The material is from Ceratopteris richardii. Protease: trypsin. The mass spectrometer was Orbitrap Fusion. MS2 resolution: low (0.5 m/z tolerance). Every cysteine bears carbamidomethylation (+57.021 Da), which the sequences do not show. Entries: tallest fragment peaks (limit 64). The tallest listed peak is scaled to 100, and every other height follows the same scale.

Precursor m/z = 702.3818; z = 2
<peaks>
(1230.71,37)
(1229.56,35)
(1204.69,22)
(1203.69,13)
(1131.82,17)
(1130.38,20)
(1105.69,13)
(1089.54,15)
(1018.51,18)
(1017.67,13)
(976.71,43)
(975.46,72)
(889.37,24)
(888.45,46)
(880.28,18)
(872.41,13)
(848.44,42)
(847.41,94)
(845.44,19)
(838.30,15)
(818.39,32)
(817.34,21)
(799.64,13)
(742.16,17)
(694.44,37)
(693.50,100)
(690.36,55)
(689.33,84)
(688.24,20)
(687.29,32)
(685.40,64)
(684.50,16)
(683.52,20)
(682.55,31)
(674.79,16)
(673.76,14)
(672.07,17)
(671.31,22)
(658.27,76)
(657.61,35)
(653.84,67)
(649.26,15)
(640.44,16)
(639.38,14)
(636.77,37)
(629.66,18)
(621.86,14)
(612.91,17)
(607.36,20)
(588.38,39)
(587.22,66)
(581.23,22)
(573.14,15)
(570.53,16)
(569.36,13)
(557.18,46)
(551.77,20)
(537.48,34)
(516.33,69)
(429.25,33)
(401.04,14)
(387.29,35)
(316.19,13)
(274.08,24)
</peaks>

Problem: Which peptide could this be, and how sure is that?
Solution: AEDLQFLAELVR, probability 99%

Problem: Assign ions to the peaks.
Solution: 693.50 is precursor-H2O++, 847.41 is y7, 975.46 is y8, 516.33 is y4, 587.22 is y5, 557.18 is b5, 888.45 is b8, 848.44 is y7 isotope, 387.29 is y3, 1229.56 is b11, 429.25 is b4, 274.08 is y2, 889.37 is b8 isotope, 817.34 is b7, 1130.38 is b10, 401.04 is a4, 316.19 is b3, 569.36 is y5-H2O, 1203.69 is y10